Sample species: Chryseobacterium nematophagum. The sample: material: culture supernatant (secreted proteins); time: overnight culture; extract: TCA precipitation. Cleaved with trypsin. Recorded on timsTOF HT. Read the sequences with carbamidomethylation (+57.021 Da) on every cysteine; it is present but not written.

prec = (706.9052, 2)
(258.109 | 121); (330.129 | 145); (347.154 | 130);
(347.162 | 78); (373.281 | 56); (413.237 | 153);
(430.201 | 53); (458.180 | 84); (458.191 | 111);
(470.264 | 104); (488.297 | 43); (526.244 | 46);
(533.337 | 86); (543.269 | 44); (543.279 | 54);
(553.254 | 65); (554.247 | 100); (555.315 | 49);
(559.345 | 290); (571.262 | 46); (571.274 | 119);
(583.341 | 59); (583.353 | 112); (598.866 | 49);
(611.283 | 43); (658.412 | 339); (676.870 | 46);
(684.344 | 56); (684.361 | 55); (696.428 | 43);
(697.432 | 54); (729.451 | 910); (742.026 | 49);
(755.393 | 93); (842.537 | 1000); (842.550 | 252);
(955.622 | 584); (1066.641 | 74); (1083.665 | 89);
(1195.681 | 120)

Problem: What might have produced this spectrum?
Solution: AEEQILAVADLIK (99%)

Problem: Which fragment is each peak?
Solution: y3 = 373.281, y5 = 559.345, y6 = 658.412, y7 = 729.451, y8 = 842.537, y9 = 955.622, y10 = 1083.665, b3 = 330.129, b4 = 458.191, b5 = 571.274, b6 = 684.361, b7 = 755.393, y10-NH3 = 1066.641, y10-H2O(2+) = 533.337, y11-NH3 = 1195.681, b5-H2O = 553.254, b5-NH3 = 554.247, a5 = 543.279, internal EQ = 258.109, internal ADLI = 413.237

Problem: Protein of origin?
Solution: Isoleucine--tRNA ligase (ileS, A0A3M7TE46), residues 928 to 940.